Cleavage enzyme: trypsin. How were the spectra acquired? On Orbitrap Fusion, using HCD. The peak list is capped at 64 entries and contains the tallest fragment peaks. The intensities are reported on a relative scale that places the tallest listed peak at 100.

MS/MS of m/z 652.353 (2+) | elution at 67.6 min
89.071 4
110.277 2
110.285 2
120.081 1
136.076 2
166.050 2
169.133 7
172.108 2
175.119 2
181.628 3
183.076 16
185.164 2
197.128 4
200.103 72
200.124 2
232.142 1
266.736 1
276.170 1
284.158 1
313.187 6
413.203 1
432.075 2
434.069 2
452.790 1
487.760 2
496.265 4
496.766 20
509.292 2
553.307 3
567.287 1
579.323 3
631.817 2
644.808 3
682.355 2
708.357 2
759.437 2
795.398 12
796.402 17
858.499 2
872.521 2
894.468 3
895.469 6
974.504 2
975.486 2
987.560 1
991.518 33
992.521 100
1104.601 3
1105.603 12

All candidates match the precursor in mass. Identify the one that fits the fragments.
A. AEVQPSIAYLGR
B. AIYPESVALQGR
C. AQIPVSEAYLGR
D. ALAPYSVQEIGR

Best fit: C
Matched b and y ions by option: 3 for A, 2 for B, 10 for C and 2 for D.

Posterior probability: 0.99
What each peak is: [(200.103, "b2"), (991.518, "y9"), (183.076, "b2-NH3"), (795.398, "y7"), (169.133, "internal PV-CO"), (313.187, "b3"), (197.128, "internal PV"), (496.265, "y9^2"), (579.323, "y5"), (894.468, "y8"), (1104.601, "y10"), (136.076, "immonium Y"), (175.119, "y1"), (172.108, "a2"), (232.142, "y2"), (413.203, "internal PVSE"), (284.158, "internal PVS")]